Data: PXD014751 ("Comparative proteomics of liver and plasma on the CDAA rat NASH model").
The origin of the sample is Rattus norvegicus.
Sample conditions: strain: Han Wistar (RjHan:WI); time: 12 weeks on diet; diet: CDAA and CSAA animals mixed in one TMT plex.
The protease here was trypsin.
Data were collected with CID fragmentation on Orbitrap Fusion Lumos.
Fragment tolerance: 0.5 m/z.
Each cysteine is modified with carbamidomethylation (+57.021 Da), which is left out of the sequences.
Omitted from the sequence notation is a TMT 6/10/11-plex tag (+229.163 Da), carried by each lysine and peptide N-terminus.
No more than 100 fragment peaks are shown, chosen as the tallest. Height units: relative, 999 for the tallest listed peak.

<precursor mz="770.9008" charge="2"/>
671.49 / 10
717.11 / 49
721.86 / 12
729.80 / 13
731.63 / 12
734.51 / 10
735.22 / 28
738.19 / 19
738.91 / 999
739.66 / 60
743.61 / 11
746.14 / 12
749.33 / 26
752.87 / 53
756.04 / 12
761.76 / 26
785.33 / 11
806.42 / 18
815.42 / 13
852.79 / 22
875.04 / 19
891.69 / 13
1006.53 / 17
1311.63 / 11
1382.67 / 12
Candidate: M(+15.99)SAAEVGTFVQR (90%)
PTMs: oxidation on M1
Theoretical neutral mass: 1539.7918 Da
Precursor error: -3.1 ppm
Matched intensity: 7%
Bonds covered: 1 of 11
From protein: Enoyl Coenzyme A hydratase domain containing 2 (Predicted), isoform CRA_a (Echdc2, A6JYU2)
Organism: Rattus norvegicus
Measured neutral mass: 1539.787 Da
Fragment matches:
  717.11 b5-18
  735.22 b5
  761.76 prec-18(2+)